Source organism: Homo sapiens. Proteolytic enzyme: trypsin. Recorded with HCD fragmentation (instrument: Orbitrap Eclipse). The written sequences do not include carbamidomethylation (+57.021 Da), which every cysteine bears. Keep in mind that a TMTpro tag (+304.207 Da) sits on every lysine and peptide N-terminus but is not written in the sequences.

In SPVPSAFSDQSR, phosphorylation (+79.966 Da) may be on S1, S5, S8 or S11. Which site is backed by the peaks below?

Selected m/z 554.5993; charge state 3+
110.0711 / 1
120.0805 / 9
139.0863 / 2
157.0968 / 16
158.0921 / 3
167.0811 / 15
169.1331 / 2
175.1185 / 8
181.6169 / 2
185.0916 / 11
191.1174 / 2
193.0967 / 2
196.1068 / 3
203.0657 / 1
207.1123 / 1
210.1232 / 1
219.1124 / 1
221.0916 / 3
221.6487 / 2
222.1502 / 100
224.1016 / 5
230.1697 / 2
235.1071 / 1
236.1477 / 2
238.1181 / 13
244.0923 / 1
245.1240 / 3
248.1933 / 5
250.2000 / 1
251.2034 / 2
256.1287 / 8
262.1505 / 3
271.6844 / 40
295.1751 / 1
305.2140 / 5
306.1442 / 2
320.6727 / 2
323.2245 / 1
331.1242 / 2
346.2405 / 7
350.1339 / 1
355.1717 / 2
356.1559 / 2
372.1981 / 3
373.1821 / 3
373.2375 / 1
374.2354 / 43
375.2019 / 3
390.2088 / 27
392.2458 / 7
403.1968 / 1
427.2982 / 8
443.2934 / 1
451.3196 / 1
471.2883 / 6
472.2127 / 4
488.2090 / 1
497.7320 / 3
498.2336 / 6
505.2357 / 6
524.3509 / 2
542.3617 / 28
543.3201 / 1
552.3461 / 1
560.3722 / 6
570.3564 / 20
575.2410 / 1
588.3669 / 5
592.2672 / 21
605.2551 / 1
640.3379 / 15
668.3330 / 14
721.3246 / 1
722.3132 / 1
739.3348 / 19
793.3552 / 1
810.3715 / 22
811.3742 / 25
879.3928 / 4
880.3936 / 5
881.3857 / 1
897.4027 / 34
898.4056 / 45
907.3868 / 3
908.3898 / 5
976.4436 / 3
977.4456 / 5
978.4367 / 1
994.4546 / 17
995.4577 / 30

The modification is placed on S1, which gives S[Phospho]PVPSAFSDQSR. b3 at 668.3330, y8 at 897.4027 and y9 at 994.4546 can be explained by S1 but not by S5. S1 accounts for y5 at 592.2672, y7 at 810.3715 and y8 at 897.4027, which S8 cannot do. Localization to S1 is in line with y3 at 390.2088, y7 at 810.3715 and y8 at 897.4027; localization to S11 is not.

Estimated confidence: high
Peak identities:
175.1185,y1 +R
262.1505,y2 +S
390.2088,y3 +Q
505.2357,y4 +D
592.2672,y5 +S
739.3348,y6 +F
810.3715,y7 +A
897.4027,y8 +S
994.4546,y9 +P
497.7320,y9++
472.2127,b1 +S[Phospho]
668.3330,b3 +PV
158.0921,y1-NH3
245.1240,y2-NH3
372.1981,y3-H2O
373.1821,y3-NH3
488.2090,y4-NH3
575.2410,y5-NH3
721.3246,y6-H2O
722.3132,y6-NH3
879.3928,y8-H2O
976.4436,y9-H2O
471.2883,b2-H3PO4
570.3564,b3-H3PO4
640.3379,a3
238.1181,internal-PSA-H2O
256.1287,internal-PSA
306.1442,internal-SAF
331.1242,internal-SDQ
350.1339,internal-FSD
403.1968,internal-PSAF
605.2551,internal-PSAFSD
120.0805,F immonium
305.2140,cleaved tag